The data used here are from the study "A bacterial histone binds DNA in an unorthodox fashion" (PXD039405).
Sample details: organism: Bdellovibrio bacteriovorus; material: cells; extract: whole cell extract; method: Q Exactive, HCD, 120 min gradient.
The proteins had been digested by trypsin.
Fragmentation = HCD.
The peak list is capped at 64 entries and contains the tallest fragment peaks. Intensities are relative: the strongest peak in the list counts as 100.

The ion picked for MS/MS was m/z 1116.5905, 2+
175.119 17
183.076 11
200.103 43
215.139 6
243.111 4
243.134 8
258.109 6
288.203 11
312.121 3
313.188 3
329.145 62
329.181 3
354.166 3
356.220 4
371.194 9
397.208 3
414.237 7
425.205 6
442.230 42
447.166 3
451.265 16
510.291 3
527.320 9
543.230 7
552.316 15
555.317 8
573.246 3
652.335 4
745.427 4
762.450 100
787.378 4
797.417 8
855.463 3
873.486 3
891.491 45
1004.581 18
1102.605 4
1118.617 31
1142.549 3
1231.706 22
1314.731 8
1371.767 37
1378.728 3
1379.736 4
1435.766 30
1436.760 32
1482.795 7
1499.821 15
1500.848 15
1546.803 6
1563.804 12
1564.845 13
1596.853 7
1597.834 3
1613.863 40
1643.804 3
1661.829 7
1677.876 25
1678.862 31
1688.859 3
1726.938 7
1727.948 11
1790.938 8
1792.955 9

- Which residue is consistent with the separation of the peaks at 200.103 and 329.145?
  The peaks are 129.042 apart, matching glutamate (E) with residue mass 129.043.

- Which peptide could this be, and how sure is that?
  * AQELINQGM[+15.9949]LNIEPLTYIR: 99%

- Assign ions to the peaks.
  [(762.450, "y6"), (329.145, "b3"), (891.491, "y7"), (200.103, "b2"), (442.230, "b4"), (1613.863, "y14-CH4SO"), (1371.767, "y12-CH4SO"), (1436.760, "y12 iso1"), (1118.617, "y9"), (1435.766, "y12"), (1677.876, "y14"), (1231.706, "y10"), (1004.581, "y8"), (175.119, "y1"), (451.265, "y3"), (552.316, "y4"), (1499.821, "y13-CH4SO"), (1563.804, "y13"), (288.203, "y2"), (183.076, "b2-NH3"), (1727.948, "y15-CH4SO iso1"), (371.194, "internal QEL"), (527.320, "a5"), (243.134, "internal EL"), (1790.938, "y15"), (555.317, "b5"), (797.417, "b7"), (414.237, "a4"), (1726.938, "y15-CH4SO"), (425.205, "b4-NH3"), (1546.803, "y13-NH3"), (258.109, "internal QE"), (215.139, "internal LT"), (243.111, "internal NQ"), (356.220, "internal ELI"), (652.335, "b6-NH3"), (1379.736, "y11 iso1"), (745.427, "y6-NH3"), (447.166, "internal NQGM[+15.9949]"), (1378.728, "y11"), (312.121, "b3-NH3"), (873.486, "y7-H2O")]